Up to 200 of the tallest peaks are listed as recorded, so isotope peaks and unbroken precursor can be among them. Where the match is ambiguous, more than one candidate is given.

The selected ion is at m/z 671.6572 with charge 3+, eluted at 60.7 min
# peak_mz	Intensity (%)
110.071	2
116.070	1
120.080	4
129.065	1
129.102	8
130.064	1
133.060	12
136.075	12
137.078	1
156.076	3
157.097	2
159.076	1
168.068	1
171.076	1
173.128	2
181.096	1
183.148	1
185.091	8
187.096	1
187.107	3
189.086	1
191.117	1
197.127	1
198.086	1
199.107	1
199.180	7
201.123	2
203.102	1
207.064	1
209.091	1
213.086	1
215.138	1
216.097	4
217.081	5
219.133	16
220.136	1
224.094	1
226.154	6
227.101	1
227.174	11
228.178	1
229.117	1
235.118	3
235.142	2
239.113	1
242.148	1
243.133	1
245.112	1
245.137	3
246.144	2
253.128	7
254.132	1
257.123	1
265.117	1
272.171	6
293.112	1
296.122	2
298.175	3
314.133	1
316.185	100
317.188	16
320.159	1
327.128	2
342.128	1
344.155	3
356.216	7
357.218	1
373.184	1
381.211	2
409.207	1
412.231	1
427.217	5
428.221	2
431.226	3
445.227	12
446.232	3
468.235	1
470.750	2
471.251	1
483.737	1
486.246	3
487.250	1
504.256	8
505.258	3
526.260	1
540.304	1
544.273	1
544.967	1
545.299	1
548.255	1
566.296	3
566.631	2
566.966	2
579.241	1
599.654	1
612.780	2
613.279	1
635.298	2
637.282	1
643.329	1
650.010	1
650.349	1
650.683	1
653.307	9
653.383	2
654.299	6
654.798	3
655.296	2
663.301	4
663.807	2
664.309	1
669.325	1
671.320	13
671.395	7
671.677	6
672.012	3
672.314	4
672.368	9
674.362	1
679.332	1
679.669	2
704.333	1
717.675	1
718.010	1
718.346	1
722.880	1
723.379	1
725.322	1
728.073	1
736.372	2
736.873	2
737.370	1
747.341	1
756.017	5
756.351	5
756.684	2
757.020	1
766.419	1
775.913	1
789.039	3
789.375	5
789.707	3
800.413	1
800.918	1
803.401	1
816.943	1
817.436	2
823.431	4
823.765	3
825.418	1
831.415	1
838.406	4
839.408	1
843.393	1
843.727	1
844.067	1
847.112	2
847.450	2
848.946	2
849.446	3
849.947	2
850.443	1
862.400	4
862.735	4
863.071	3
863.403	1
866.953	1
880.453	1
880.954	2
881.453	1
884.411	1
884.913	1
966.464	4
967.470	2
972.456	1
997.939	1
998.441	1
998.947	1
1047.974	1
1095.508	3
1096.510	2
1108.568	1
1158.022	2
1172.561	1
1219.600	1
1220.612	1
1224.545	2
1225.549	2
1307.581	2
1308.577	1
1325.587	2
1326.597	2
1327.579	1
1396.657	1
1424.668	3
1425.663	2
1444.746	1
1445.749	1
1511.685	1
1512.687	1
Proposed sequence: YEERFLQEETVSQQIN [secure]
PTMs: none
Molecular formula: C87H133N23O32
Monoisotopic mass: 2011.9487 Da
Mass error: +0.5 ppm
Explained intensity: 16%
Backbone bonds with an ion: 11 of 15
From protein: Olfactomedin-like protein 2B (OLFML2B, Q68BL8)
Protein positions: 242-257
Taxon: Homo sapiens
Observed mass: 2011.950 Da
Order not shown by the fragments: Y1-E2, E3-F5
Assigned peaks:
imm(F): 120.080
y1: 133.060
imm(Y): 136.075
imm(Y)+i: 137.078
y2-17: 229.117
y2: 246.144
a2: 265.117
b2: 293.112
b7^2: 483.737
b8^2: 548.255
b9^2: 612.780
b9^2+i: 613.279
b10-18^2: 654.299
b10-18^2+i: 654.798
b10-18^2+2i: 655.296
b10^2: 663.301
b10^2+i: 663.807
b10^2+2i: 664.309
b5: 725.322
b12-18^2: 747.341
b6: 838.406
b6+i: 839.408
b14^2: 884.411
b14^2+i: 884.913
b7: 966.464
b7+i: 967.470
b8: 1095.508
b8+i: 1096.510
b9: 1224.545
b9+i: 1225.549
b10-18: 1307.581
b10-18+i: 1308.577
b10: 1325.587
b10+i: 1326.597
b11: 1424.668
b11+i: 1425.663
b12: 1511.685
b12+i: 1512.687

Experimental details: Taxon: Homo sapiens. Sample conditions: material: tumor tissue; clinical group: clear cell renal cell carcinoma; extract: HLA class II peptides (Tü39 and L243 immunoprecipitation). No protease was added before measurement. The spectra come from LTQ Orbitrap, and fragmentation was by HCD.